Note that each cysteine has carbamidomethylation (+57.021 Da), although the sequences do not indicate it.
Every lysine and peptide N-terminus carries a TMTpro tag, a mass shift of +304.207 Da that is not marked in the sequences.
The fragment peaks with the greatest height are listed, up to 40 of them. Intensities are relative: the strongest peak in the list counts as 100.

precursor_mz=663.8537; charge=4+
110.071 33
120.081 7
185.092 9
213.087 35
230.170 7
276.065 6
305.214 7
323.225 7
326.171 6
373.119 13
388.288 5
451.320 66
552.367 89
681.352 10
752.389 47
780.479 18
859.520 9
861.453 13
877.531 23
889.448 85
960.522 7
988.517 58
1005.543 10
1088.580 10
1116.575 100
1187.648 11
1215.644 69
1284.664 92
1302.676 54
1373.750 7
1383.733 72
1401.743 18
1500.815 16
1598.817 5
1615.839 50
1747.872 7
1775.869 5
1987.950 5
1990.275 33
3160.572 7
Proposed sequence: DNFAHVQVSVVDCPDLTK
Confidence: 0.99
Could also be: nothing close
Theoretical neutral mass: 2651.3874 Da
Intensity explained: 94%
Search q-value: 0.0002
Precursor neutral mass: 2651.386 Da
Stretches of unproven order: D1-F3
Peak annotations: 110.071 -> imm H | 120.081 -> imm F | 185.092 -> internal-PD-CO | 213.087 -> internal-PD | 276.065 -> internal-DC | 305.214 -> cleaved tag | 326.171 -> internal-PDL | 373.119 -> internal-DCP | 451.320 -> y1 | 552.367 -> y2 | 681.352 -> b3 | 752.389 -> b4 | 780.479 -> y4 | 859.520 -> y5-H2O | 861.453 -> a5 | 877.531 -> y5 | 889.448 -> b5 | 960.522 -> a6 | 988.517 -> b6 | 1088.580 -> a7 | 1116.575 -> b7 | 1187.648 -> a8 | 1215.644 -> b8 | 1284.664 -> b9-H2O | 1302.676 -> b9 | 1373.750 -> a10 | 1383.733 -> b10-H2O | 1401.743 -> b10 | 1500.815 -> b11 | 1598.817 -> b12-NH3 | 1615.839 -> b12 | 1747.872 -> a13 | 1775.869 -> b13 | 1987.950 -> b15

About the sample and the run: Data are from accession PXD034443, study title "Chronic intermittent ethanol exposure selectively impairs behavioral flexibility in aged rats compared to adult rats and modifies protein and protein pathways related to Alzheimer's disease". The sample under study is from Rattus norvegicus. Sample conditions: material: hippocampus; time: young adult (8 weeks old at start); tmt mix: ethanol gavage and water gavage rats; fraction: 22. Proteolysis: trypsin. Note that the instrument was Q Exactive HF.